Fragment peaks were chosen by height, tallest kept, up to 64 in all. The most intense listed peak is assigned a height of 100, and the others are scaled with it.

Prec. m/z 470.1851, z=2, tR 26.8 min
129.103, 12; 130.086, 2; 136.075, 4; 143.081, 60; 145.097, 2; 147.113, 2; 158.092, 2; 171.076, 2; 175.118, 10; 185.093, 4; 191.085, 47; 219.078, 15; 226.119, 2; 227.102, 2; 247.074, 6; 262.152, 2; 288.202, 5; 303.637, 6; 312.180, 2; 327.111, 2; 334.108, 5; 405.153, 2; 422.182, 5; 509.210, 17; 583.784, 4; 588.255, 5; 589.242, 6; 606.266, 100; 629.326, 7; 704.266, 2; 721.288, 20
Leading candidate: SMDPSC[+57.0215]SR, high, 99%
PTMs: carbamidomethylation on C6 | Molecular formula: C34H58N12O15S2 | Calculated mass: 938.3586 Da | Precursor error: -3.1 ppm | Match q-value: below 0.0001 | Protein's organism: Rattus norvegicus
Peak labels: y1 at 175.118; y2 at 262.152; y3 at 422.182; y4 at 509.210; y5 at 606.266; y5²⁺ at 303.637; y6 at 721.288; b2 at 219.078; b3 at 334.108; y1-NH3 at 158.092; y3-NH3 at 405.153; y5-H2O at 588.255; y5-NH3 at 589.242; y6-NH3 at 704.266; a2 at 191.085; int PS at 185.093; int MD at 247.074

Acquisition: The analysed material came from Rattus norvegicus. The study asks how sympathetic neurons affect cardiomyocyte network dynamics and conduction, using neonatal rat cardiomyocyte monocultures and sympathetic stellate neuron–cardiomyocyte co-cultures. Label-free proteomics compared co-cultures with myocyte monocultures. Only the co-culture runs are in this set. The proteins were cleaved with trypsin. Mass spectrometer used: Q Exactive.